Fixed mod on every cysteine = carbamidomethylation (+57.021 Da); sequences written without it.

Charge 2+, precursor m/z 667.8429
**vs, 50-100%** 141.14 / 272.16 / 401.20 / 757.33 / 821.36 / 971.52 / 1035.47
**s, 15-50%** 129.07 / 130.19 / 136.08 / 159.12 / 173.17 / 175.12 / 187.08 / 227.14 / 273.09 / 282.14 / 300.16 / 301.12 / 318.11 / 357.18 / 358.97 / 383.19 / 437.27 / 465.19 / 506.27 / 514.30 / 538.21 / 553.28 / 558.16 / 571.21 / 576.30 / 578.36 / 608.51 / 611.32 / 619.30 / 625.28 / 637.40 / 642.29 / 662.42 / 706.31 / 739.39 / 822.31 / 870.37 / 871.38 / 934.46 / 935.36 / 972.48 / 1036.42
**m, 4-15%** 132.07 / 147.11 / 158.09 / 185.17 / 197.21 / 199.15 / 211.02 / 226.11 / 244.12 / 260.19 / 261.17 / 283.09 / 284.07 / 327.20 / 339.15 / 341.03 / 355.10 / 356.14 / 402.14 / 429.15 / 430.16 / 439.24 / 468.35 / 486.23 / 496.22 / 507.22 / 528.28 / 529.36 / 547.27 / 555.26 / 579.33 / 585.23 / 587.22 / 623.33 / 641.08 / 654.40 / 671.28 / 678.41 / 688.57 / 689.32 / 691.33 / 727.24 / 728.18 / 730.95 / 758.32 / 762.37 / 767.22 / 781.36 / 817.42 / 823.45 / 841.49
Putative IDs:
  LWTIDQLM(ox)GNK: 0.99
Mods: oxidation on M8
Chemical formula: C59H95N15O18S
Error: +0.9 ppm
Matched intensity: 42%
Protein: AMP-dependent synthetase and ligase (Tery_3820, Q10Y10)
Protein positions: 84-94
Measured neutral mass: 1333.671 Da
Assignments: 129.07: y1-H2O, 147.11: y1, 159.12: immonium W, 244.12: y2-NH3, 272.16: a2, 282.14: b2-H2O, 300.16: b2, 318.11: y3, 383.19: b3-H2O, 401.20: b3, 402.14: b3+i, 465.19: y4, 496.22: b4-H2O, 514.30: b4, 578.36: y5, 611.32: b5-H2O or y10²⁺, 689.32: y6-NH3, 706.31: y6, 739.39: b6-H2O, 757.33: b6, 758.32: b6+i, 821.36: y7, 822.31: y7+i, 870.37: b7, 871.38: b7+i, 934.46: y8, 935.36: y8+i, 1035.47: y9, 1036.42: y9+i

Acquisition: The specimen is from Trichodesmium erythraeum IMS101. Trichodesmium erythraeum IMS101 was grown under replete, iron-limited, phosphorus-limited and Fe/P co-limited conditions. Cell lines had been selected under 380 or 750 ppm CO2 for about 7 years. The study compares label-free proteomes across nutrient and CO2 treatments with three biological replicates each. Conditions of this sample: strain: IMS101. The proteins were cleaved with trypsin. Instrument = Orbitrap Fusion. Low-resolution MS/MS; allow 0.5 m/z on fragment masses.